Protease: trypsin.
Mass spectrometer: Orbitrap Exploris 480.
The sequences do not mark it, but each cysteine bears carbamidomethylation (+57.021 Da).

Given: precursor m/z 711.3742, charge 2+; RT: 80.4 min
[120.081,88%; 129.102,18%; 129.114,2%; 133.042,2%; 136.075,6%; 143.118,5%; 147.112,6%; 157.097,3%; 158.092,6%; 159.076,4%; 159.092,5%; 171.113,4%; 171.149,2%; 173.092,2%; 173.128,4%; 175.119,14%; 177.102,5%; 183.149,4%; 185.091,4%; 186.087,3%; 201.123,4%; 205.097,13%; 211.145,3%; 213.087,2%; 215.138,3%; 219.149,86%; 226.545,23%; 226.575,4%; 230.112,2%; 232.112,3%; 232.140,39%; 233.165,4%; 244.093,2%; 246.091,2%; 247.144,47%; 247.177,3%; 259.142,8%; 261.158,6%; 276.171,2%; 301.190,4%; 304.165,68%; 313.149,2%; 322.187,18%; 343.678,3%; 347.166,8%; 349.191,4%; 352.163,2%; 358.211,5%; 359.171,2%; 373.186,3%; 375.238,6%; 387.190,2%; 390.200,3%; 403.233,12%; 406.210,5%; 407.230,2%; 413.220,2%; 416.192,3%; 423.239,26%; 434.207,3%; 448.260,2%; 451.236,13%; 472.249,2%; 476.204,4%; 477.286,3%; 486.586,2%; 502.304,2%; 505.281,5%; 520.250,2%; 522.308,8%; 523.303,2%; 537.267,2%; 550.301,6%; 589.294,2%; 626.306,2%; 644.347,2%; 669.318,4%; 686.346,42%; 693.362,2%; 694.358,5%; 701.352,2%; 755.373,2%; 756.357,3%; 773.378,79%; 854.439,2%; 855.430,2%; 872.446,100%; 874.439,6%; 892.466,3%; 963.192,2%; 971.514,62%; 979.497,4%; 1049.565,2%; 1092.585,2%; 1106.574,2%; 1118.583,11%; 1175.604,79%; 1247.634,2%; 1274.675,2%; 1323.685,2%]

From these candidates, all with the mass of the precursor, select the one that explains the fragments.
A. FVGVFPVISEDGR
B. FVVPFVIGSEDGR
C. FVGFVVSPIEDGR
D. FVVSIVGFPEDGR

Option C, FVGFVVSPIEDGR. The b and y ion matches total 13 for A, 9 for B, 19 for C and 8 for D.

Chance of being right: 99%
Annotation:
120.08: immonium F
129.10: internal-VG-28
129.11: immonium R
157.10: internal-VG
158.09: y1-17
175.12: y1
177.10: internal-GF-28
183.15: internal-PI-28
185.09: internal-SP
205.10: internal-GF
211.15: internal-PI
219.15: a2
232.14: y2
247.14: b2
276.17: a3
304.17: b3
343.68: y6(2+)
347.17: y3
387.19: y7(2+)
403.23: internal-VGFV
423.24: a4
451.24: b4
476.20: y4
522.31: a5
550.30: b5
589.29: y5
669.32: y6-17
686.35: y6
755.37: y7-18
756.36: y7-17
773.38: y7
854.44: y8-18
872.45: y8
971.51: y9
1118.58: y10
1175.60: y11
1247.63: b12
1274.68: y12